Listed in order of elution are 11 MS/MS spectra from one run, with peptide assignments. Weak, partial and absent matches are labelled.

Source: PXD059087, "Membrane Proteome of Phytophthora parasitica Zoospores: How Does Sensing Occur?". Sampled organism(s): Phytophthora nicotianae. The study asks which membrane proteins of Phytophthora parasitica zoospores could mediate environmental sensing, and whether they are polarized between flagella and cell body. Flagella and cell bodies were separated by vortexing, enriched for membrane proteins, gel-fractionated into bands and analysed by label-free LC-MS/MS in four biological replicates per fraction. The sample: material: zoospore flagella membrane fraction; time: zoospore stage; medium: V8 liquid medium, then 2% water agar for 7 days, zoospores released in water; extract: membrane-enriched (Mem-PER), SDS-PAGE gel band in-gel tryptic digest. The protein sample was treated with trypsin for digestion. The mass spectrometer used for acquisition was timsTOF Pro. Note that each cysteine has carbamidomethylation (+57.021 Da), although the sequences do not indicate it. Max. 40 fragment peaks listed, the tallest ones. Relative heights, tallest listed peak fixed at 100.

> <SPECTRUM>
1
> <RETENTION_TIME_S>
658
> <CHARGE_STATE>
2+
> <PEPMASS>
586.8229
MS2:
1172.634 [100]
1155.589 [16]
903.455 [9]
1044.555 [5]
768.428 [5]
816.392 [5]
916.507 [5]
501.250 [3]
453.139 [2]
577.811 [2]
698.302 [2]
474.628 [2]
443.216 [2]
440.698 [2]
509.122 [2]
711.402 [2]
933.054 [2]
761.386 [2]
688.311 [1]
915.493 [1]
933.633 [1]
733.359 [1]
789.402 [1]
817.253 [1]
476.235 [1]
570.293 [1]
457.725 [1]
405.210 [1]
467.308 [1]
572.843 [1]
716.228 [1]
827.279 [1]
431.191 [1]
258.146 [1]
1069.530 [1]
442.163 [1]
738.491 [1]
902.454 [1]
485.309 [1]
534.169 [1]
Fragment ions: 485.31: y4, 711.40: y6 +PE, 768.43: y7 +G, 915.49: y8 +F, 1044.56: y9 +E, 258.15: b2 +KE, 405.21: b3 +F, 816.39: b7, 577.81: p-18^2+, 1172.63: p
Matches:
1. KEFGPEQPLK, 90%
Calculated monoisotopic mass: 1171.6237 Da; Residues whose order the peaks leave open: P5-E6, P8-K10

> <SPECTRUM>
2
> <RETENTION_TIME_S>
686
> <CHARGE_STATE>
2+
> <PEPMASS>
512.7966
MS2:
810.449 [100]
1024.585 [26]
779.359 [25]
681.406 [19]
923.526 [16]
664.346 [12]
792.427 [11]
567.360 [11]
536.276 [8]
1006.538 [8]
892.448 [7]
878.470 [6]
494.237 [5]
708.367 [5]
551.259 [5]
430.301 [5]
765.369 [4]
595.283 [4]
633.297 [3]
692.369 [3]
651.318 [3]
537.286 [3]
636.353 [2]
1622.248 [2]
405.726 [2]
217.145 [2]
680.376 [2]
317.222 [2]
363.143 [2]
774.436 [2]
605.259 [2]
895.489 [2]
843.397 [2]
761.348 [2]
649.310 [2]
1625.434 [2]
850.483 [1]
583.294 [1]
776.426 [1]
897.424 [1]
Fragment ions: 317.22: y3 +GIK, 430.30: y4 +L, 567.36: y5 +H, 681.41: y6 +N, 810.45: y7 +E, 405.73: y7^2+, 923.53: y8 +I, 595.28: b5, 708.37: b6 +L, 878.47: b8 +GI, 792.43: y7-18, 680.38: a6, 494.24: IENH internal
Matches:
1. TIENHLGIK, 99%
Calculated monoisotopic mass: 1023.5713 Da; Residues whose order the peaks leave open: G7-I8

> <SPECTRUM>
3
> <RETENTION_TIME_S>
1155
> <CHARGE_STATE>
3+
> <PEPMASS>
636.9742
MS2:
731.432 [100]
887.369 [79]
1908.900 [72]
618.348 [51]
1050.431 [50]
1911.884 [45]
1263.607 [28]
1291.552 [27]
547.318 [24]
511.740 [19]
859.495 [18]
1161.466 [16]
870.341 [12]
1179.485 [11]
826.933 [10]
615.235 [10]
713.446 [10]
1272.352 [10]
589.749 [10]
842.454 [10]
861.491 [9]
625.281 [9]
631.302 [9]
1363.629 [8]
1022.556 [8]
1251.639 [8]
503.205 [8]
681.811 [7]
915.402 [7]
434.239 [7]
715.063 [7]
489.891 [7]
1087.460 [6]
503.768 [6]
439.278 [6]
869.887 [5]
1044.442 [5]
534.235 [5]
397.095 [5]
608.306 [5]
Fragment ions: 618.35: y6, 731.43: y7 +L, 859.50: y8 +Q, 1022.56: y9 +Y, 887.37: b8, 1050.43: b9 +Y, 589.75: b10^2+ +Q, 681.81: b12^2+ +LA, 870.34: b8-17, 1161.47: b10-17, 631.30: p-17^3+
Matches:
1. GYVHSNNDYQLAIEASK, 90%
Calculated monoisotopic mass: 1907.9014 Da; Residues whose order the peaks leave open: G1-D8, I13-K17

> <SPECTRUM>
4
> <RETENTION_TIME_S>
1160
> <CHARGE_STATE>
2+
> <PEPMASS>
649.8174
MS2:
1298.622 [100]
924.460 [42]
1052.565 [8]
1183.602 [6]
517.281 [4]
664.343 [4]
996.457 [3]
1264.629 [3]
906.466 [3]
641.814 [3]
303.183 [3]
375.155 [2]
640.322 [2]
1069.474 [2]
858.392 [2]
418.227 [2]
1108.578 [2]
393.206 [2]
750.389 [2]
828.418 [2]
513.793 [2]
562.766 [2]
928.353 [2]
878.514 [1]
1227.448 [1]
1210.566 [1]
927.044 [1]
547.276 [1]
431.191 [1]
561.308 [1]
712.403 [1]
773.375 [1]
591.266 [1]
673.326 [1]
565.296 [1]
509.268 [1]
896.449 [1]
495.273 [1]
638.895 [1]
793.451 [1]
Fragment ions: 303.18: y2 +QR, 517.28: y4 +VD, 664.34: y5 +F, 924.46: y7 +PY, 1052.57: y8 +K, 1183.60: y9 +M, 996.46: b8, 562.77: b9^2+ +Q, 906.47: y7-18
Matches:
1. DMKPYFVDQR, 99%
Calculated monoisotopic mass: 1297.6125 Da; Residues whose order the peaks leave open: P4-Y5, V7-D8

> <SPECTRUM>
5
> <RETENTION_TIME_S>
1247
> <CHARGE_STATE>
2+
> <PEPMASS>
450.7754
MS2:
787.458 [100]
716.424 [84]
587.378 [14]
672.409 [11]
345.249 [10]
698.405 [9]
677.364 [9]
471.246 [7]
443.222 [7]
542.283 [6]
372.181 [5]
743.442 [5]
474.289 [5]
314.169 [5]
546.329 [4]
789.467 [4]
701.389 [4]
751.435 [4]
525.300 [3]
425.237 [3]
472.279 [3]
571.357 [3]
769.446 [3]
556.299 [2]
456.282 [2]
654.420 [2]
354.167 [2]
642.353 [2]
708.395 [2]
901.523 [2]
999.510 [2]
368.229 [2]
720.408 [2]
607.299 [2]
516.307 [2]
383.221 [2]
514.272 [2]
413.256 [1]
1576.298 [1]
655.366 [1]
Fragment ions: 345.25: y3 +VVK, 474.29: y4 +E, 587.38: y5 +L, 716.42: y6 +E, 787.46: y7 +A, 314.17: b3 +LAE, 556.30: b5 +LE, 655.37: b6 +V, 456.28: y4-18, 698.41: y6-18, 769.45: y7-18, 471.25: ELEV internal
Matches:
1. LAELEVVK, 99%
Calculated monoisotopic mass: 899.5328 Da; Residues whose order the peaks leave open: V7-K8

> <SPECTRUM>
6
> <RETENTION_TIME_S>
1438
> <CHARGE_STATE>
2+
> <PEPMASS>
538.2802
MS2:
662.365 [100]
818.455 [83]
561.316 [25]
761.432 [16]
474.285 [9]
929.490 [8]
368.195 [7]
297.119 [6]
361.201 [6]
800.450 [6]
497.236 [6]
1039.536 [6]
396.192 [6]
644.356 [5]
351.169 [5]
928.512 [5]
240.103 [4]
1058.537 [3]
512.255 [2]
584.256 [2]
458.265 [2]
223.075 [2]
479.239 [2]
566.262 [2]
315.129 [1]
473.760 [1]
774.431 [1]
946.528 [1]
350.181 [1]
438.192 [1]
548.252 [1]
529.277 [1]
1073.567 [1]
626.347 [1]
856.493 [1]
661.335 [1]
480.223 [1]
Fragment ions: 361.20: y2 +WR, 474.29: y3 +L, 561.32: y4 +S, 662.37: y5 +T, 761.43: y6 +V, 818.46: y7 +G, 473.76: y8^2+ +Q, 315.13: b3 +EQG, 644.36: y5-18, 800.45: y7-18, 928.51: y8-18, 929.49: y8-17, 297.12: b3-18, 396.19: b4-18, 497.24: b5-18, 529.28: p-18^2+
Matches:
1. EQGVTSLWR, 99%
Calculated monoisotopic mass: 1074.5458 Da; Residues whose order the peaks leave open: W8-R9

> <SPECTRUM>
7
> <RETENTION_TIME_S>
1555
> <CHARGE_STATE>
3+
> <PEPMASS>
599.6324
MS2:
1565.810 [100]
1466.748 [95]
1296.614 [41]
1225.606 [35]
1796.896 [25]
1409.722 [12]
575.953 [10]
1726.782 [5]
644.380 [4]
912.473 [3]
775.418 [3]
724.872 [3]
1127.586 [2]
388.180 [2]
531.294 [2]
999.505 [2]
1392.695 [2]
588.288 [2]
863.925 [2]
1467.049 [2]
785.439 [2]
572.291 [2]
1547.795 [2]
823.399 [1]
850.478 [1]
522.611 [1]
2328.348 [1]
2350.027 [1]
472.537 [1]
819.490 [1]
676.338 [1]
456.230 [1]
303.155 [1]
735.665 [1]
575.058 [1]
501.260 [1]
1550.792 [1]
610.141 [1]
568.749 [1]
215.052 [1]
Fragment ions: 531.29: y4, 644.38: y5 +L, 775.42: y6 +M, 912.47: y7 +H, 999.51: y8 +S, 1225.61: y10 +PE, 1409.72: y12 +LA, 1466.75: y13 +G, 1565.81: y14 +V, 522.61: y14^3+, 575.95: y15^3+ +C, 572.29: b6, 1392.70: y12-17, 724.87: y13-18^2+, 1547.80: y14-18, 1796.90: p
Matches:
1. ACVGLAPESHMLLENR, 99%
Calculated monoisotopic mass: 1795.8709 Da; Residues whose order the peaks leave open: L5-A6, P7-E8, L13-R16

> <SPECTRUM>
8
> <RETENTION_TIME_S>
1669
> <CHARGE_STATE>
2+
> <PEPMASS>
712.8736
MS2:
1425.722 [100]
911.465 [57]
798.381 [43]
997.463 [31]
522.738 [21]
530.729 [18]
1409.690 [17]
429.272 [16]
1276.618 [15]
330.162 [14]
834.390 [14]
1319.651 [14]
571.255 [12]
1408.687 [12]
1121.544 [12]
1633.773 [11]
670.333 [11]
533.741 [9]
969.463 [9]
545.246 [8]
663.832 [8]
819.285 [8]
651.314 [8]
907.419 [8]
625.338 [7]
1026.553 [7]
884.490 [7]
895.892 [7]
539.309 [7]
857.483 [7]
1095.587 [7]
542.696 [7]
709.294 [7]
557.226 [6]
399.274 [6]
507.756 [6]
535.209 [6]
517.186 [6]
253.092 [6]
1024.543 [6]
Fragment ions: 557.23: y5, 798.38: y7 +QL, 911.47: y8 +I, 1024.54: y9 +L, 1095.59: y10 +A, 330.16: b3 +TEV
Matches:
1. TEVALIQLQHDSA, 90%
Calculated monoisotopic mass: 1423.7307 Da; Residues whose order the peaks leave open: T1-V3, Q7-L8, Q9-A13

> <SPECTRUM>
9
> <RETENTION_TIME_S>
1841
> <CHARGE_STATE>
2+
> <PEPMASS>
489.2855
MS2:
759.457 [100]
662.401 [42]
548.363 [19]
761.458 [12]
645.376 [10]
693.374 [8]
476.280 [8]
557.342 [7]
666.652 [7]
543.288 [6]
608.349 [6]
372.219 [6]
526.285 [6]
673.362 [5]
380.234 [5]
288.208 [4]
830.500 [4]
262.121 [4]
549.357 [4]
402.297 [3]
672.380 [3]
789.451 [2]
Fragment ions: 288.21: y2 +LR, 548.36: y4 +FI, 662.40: y5 +N, 759.46: y6 +P, 380.23: y6^2+, 830.50: y7 +A, 645.38: y5-17, 262.12: NF internal
Matches:
1. FAPNFILR, 99%
Calculated monoisotopic mass: 976.5494 Da; Residues whose order the peaks leave open: F5-I6, L7-R8

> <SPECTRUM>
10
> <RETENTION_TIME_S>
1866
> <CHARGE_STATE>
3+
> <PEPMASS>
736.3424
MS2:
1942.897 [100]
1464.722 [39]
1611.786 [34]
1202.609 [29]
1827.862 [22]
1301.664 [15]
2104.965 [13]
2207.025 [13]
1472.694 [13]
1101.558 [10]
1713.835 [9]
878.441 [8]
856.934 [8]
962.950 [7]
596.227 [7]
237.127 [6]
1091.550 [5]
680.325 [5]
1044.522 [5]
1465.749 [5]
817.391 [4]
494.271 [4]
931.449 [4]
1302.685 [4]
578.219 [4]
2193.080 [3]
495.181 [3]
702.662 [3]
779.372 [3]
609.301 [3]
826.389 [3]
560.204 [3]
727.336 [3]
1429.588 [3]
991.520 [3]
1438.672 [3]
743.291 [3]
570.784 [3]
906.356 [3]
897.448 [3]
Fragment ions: 494.27: y4, 609.30: y5 +D, 680.33: y6 +A, 817.39: y7 +H, 931.45: y8 +N, 1044.52: y9 +L, 1101.56: y10 +G, 1202.61: y11 +T, 1301.66: y12 +V, 1464.72: y13 +Y, 1611.79: y14 +F, 856.93: y15^2+ +T, 1827.86: y16 +D, 1942.90: y17 +D, 702.66: y18^3+ +Y, 495.18: b4, 596.23: b5 +T, 743.29: b6 +F, 906.36: b7 +Y, 962.95: y17-18^2+, 578.22: b5-18, 237.13: a2, 2207.03: p
Matches:
1. TYDDTFYVTGLNHADTAFR, 99%
Calculated monoisotopic mass: 2205.9967 Da; Residues whose order the peaks leave open: T16-R19

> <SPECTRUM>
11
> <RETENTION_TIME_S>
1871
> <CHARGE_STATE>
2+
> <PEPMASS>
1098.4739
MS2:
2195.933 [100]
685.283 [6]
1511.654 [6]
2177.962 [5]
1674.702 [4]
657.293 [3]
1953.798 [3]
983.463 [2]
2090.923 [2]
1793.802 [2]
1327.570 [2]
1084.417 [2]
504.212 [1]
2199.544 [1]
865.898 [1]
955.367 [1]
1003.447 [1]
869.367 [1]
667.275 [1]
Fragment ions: 1327.57: y11, 1511.65: y13 +PS, 1674.70: y14 +Y, 685.28: b6, 869.37: b8 +PS, 504.21: b5-18, 667.28: b6-18, 657.29: a6, 2195.93: p
Matches:
1. SGVYDYPSPYWDCVSDSAK, 60%